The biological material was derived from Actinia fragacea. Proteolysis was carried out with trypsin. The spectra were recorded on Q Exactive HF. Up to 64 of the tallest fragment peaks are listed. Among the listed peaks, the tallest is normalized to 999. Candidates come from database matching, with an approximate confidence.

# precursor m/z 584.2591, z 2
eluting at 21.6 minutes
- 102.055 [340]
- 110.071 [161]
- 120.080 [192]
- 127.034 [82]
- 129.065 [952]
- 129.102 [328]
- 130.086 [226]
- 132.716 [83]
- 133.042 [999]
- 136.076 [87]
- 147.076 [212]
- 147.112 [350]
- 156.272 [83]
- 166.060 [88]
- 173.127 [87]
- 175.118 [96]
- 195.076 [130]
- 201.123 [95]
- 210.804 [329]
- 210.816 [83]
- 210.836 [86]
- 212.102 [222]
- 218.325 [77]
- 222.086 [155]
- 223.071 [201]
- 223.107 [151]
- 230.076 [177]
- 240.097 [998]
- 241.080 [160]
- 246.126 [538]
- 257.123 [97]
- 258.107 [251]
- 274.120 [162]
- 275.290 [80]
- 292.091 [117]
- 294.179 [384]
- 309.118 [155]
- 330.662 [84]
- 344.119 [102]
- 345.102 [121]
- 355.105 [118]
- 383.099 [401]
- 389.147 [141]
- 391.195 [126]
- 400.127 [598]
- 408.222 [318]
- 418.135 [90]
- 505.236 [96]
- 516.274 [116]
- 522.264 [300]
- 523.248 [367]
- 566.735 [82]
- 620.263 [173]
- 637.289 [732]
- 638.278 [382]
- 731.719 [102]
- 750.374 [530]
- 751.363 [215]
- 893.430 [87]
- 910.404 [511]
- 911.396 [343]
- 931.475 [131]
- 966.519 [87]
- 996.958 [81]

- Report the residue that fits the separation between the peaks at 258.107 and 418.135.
  The difference is 160.028, which corresponds to cysteine (C) with carbamidomethylation, residue mass 160.031.

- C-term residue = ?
  Lysine, symbol K.

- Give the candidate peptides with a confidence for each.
  1) EQC[+57.0215]LDNNFK (confidence 0.99)

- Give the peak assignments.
  a1 = 102.055, imm. F = 120.080, y1-H2O = 129.102, y1-NH3 = 130.086, imm. C(cam) = 133.042, y1 = 147.112, int. DN = 230.076, b2-H2O = 240.097, b2-NH3 = 241.080, int. C[+57.0215]L-CO = 246.126, b2 = 258.107, int. C[+57.0215]L = 274.120, y2 = 294.179, int. DNN = 344.119, int. C[+57.0215]LD = 389.147, y3-NH3 = 391.195, b3-H2O = 400.127, y3 = 408.222, b3 = 418.135, y4-NH3 = 505.236, y4 = 522.264, y5-NH3 = 620.263, y5 = 637.289, y6 = 750.374, y7 = 910.404

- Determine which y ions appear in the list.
  y1, y2, y3, y4, y5, y6 and y7.

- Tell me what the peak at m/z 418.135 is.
  The annotation at m/z 418.135 is b3, which stands for the first 3 residues (EQC), charge 1+.

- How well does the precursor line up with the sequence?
  That is an error of +0.9 ppm, since the calculated m/z is 584.2586.